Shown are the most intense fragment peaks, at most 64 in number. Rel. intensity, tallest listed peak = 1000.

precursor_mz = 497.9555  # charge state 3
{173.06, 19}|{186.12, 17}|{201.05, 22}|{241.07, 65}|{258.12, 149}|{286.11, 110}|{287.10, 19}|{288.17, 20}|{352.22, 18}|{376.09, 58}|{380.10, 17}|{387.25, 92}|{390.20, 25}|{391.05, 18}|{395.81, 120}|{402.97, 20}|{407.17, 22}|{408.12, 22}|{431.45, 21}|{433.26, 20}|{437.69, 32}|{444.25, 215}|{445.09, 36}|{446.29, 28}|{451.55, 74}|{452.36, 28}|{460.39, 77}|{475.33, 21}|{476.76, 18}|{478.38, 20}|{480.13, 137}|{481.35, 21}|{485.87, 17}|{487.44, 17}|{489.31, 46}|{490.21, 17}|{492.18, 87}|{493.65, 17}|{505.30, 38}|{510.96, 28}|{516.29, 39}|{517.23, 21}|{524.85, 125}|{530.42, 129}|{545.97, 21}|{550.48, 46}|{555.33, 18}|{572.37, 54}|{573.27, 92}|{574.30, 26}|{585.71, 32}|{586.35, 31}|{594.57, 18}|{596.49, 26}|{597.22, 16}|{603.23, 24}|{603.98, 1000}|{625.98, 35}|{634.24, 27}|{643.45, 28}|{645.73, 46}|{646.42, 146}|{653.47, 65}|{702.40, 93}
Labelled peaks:
y3 +VLR	387.25
y4 +G	444.25
y5 +E	573.27
y6 +E	702.40
y7(2+) +K[TMT6plex]	530.42
y8(2+) +F	603.98
y9(2+) +V	653.47
b2 +WV	286.11
b4(2+) +FK[TMT6plex]	395.81
b6(2+) +EE	524.85
a2	258.12
prec-H2O(3+)	492.18
y4+i	445.09
y5+i	574.30
Top candidate: WVFK[TMT6plex]EEGVLR 0.99
Precursor mass error: -0.1 ppm
Matched intensity: 58%
Backbone bonds with an ion: 7 of 9
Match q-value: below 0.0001
From protein: Dolichyl-diphosphooligosaccharide--protein glycosyltransferase 48 kDa subunit (DDOST, P39656)
Organism: Homo sapiens
Measured neutral mass: 1490.845 Da

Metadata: The sample derives from Homo sapiens. Experimental condition: strain: SH-SY5Y; material: cell lysate; extract: streptavidin enrichment of probe-labelled proteins. Proteins were cut into peptides with trypsin. The spectra come from Orbitrap Fusion Lumos, and fragmentation was by CID. MS2 resolution: low (0.5 m/z tolerance).